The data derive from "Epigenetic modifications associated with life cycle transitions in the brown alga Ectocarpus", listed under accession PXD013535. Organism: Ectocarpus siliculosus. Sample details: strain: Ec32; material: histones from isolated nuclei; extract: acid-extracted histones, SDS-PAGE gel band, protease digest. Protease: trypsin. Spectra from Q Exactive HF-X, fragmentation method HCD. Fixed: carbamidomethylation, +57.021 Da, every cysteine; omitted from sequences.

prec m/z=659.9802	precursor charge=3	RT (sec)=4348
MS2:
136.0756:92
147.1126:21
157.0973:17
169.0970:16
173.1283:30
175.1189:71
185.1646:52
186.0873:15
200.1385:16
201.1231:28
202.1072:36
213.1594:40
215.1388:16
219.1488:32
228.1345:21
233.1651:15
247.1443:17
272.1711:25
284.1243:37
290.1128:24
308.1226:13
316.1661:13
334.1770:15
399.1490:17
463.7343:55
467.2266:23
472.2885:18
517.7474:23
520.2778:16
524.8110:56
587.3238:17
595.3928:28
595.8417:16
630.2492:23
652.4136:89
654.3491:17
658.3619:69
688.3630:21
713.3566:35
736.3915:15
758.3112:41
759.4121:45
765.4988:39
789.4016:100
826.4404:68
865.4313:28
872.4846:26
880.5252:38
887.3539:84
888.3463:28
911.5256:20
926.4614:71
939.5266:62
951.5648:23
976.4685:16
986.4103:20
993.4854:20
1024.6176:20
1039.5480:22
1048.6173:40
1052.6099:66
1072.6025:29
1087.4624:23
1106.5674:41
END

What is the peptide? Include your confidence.
1. GSYLNITAATVEQM(diox)YER 90%

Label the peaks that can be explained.
136.08 = imm Y | 175.12 = y1 | 290.11 = b3-H2O | 308.12 = b3 | 467.23 = y3 | 630.25 = y4 | 758.31 = y5 | 887.35 = y6 | 986.41 = y7 | 1087.46 = y8